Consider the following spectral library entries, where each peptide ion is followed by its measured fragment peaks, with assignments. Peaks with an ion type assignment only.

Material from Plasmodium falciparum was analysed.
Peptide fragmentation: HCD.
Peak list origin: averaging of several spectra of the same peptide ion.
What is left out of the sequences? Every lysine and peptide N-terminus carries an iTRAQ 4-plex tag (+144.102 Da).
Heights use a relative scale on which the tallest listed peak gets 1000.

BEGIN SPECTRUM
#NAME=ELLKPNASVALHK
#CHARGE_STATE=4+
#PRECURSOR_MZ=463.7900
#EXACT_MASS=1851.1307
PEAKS
110.071 [62] [immonium H] 145.108 [164] [intact tag] 212.103 [81] [internal-PN] 214.641 [78] [y2(2+)] 274.152 [50] [b1]
291.215 [1000] [y1] 386.762 [260] [b4(2+)] 387.236 [67] [b2] 410.263 [180] [y2-H2O] 428.274 [822] [y2]
492.310 [329] [b6(2+)] 500.320 [93] [b3] 527.828 [357] [b7(2+)] 540.818 [53] [y9(2+)] 541.359 [245] [y3]
562.339 [802] [b8-H2O(2+)] 571.345 [668] [b8(2+)] 611.874 [354] [b9-H2O(2+)] 620.879 [206] [b9(2+)] 656.398 [300] [b10(2+)]
711.464 [45] [y5] 772.518 [103] [b4]
END SPECTRUM
How sure: 0.99